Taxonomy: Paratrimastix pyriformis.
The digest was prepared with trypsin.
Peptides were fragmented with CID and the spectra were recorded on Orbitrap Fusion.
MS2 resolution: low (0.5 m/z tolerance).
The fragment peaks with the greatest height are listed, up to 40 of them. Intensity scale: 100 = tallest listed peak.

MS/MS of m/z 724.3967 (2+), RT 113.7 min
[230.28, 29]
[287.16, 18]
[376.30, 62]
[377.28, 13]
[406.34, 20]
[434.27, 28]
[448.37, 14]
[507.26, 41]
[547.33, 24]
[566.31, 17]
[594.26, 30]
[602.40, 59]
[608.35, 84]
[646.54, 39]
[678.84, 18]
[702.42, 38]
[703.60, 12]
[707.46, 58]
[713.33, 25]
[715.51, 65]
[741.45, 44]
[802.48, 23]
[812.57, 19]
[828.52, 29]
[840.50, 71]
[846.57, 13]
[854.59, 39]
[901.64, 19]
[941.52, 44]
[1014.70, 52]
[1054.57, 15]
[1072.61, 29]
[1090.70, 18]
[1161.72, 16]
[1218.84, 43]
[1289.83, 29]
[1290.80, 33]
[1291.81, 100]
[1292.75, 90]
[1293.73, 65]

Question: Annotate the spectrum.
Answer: 376.30 y1, 507.26 y2, 608.35 y3, 707.46 y4, 854.59 y5, 1014.70 y6, 1161.72 y7, 287.16 b1, 434.27 b2, 594.26 b3, 741.45 b4, 840.50 b5, 941.52 b6, 1072.61 b7, 1054.57 b7-H2O, 406.34 a2, 566.31 a3, 715.51 precursor-H2O²⁺, 377.28 y1 isotope

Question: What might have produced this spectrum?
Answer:
1. (tmt)-GFC(cam)FVTMK(tmt)	99%

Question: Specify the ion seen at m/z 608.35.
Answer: m/z 608.35 is y3: the last 3 residues (TMK), charge 1+.

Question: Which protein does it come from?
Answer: RRM domain-containing protein (PAPYR_6800, A0ABQ8UEJ0), residues 478 to 485.

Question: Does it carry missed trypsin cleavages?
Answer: No.